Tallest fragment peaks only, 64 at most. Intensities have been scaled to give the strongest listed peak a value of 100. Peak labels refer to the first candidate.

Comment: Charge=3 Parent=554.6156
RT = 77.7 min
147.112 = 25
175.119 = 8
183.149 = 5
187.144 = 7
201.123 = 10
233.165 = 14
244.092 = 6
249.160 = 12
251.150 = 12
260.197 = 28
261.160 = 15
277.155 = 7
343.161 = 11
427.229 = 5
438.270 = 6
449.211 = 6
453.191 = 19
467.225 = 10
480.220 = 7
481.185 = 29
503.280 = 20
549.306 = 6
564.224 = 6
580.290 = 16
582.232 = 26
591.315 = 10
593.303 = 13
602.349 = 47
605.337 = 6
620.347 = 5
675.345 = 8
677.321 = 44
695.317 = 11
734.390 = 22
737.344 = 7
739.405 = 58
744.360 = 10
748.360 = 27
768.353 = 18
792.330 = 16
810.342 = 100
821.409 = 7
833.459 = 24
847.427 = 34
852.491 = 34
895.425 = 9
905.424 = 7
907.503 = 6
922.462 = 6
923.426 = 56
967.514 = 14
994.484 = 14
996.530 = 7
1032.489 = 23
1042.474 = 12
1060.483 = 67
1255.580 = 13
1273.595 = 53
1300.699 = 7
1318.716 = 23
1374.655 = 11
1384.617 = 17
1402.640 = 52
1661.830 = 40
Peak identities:
m/z 147.112: y1
m/z 260.197: y2
m/z 503.280: y4
m/z 602.349: y5
m/z 739.405: y6
m/z 852.491: y7
m/z 967.514: y8
m/z 1318.716: y11
m/z 481.185: b4
m/z 582.232: b5
m/z 695.317: b6
m/z 810.342: b7
m/z 923.426: b8
m/z 1060.483: b9
m/z 1273.595: b11
m/z 1402.640: b12
m/z 1300.699: y11-H2O
m/z 564.224: b5-H2O
m/z 792.330: b7-H2O
m/z 905.424: b8-H2O
m/z 1042.474: b9-H2O
m/z 1255.580: b11-H2O
m/z 1384.617: b12-H2O
m/z 453.191: a4
m/z 895.425: a8
m/z 1032.489: a9
m/z 1661.830: prec
m/z 201.123: int SI
m/z 244.092: int NE
m/z 251.150: int IH
m/z 343.161: int VNE
m/z 467.225: int HTLD
m/z 480.220: int HVNE
Possible peptides:
1. C(+39.99)SIHTLDLHVNELK 70%
2. anything else 30%
Precursor neutral mass: 1660.825 Da

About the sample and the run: Spermatostyles microdissected from seminal vesicles, sperm removed, solubilised in Laemmli buffer, separated by SDS-PAGE into 4 slices, in-gel trypsin digestion; nanoLC C18 90 min gradient on Orbitrap Fusion Lumos, data-dependent top-20 CID MS/MS. Sample details: organism: Cuerna striata; material: spermatostyles (pooled from several males); extract: SDS-PAGE gel slice, in-gel tryptic digest; fraction: gel slice 2. Enzyme used for proteolysis: trypsin. Spectra from Orbitrap Fusion Lumos.